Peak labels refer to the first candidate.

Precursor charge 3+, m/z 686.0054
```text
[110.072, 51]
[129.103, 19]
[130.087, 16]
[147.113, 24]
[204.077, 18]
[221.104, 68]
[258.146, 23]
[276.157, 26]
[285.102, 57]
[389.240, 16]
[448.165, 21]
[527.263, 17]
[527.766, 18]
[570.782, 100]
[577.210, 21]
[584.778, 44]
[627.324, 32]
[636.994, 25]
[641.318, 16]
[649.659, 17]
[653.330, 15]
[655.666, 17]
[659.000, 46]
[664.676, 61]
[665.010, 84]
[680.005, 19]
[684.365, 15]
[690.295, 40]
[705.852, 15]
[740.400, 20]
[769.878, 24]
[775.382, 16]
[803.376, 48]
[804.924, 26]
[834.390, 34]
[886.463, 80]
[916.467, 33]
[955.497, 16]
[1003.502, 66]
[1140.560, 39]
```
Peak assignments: imm. H = 110.07, y1-H2O = 129.10, y1-NH3 = 130.09, y1 = 147.11, b2-CH4SO = 221.10, y2-H2O = 258.15, y2 = 276.16, b2 = 285.10, y3 = 389.24, b3 = 448.17, b8++ = 527.26, b8++ M+1 = 527.77, y9++ = 570.78, b4 = 577.21, b9++ = 584.78, y10++ = 627.32, y15+++ = 636.99, b10++ = 641.32, p-CH4SO+++ = 664.68, p-CH4SO+++ M+1 = 665.01, p-H2O+++ = 680.01, b5 = 690.30, y12++ = 740.40, b12++ = 769.88, y6 = 775.38, b6 = 803.38, y13++ = 804.92, b13++ = 834.39, y14++ = 886.46, b7 = 916.47, y8 = 1003.50, y9 = 1140.56
Proposed peptide: M[Oxidation]HYEILIHDLQEEIEK
Confidence: 99%
Mods: oxidation on M1 | Chemical formula: C91H142N22O30S | Precursor error: -1.9 ppm | Matched intensity: 88% | From protein: Mast cell carboxypeptidase A (CPA3, P15088) | Protein positions: 87-102 | Stretches of unproven order: Q11-E12

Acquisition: Taxon: Homo sapiens. The digestion used trypsin. Peptide fragmentation: HCD.